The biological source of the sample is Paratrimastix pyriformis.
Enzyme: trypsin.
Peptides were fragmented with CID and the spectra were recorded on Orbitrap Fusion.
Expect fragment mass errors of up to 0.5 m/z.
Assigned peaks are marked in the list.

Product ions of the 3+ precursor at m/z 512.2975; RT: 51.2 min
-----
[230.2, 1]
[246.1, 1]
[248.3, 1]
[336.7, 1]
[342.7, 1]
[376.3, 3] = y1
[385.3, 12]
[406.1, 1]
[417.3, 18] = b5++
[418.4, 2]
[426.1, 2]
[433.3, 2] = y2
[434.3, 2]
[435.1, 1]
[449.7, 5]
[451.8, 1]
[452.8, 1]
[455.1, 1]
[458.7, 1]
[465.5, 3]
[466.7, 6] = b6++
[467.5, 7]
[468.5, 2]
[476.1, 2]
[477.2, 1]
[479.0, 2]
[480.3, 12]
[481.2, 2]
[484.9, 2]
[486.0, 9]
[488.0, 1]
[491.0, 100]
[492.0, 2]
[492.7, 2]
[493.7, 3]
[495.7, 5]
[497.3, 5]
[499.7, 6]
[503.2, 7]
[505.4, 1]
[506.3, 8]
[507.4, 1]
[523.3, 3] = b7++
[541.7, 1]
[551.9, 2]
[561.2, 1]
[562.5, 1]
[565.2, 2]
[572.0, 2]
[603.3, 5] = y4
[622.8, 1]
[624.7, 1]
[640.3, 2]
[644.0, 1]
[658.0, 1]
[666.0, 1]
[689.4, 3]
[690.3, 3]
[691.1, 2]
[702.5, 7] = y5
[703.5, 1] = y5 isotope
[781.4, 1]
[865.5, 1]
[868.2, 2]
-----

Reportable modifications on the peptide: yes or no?
Yep: a TMT 6/10/11-plex tag on the N-terminus, oxidation on M4 and a TMT 6/10/11-plex tag on K10.

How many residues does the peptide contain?
Number of residues: 10.

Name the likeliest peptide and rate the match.
(+229.16)-RGQM(+15.99)DVLGGK(+229.16)
Certainty: probable, 95%

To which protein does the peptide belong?
Pyruvate:ferredoxin oxidoreductase (PAPYR_7937, A0ABQ8UEB4), residues 389 to 398.

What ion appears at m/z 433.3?
Identity of m/z 433.3: y2 - the last 2 residues (GK), charge 1+.

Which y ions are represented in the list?
y1, y2, y4 and y5.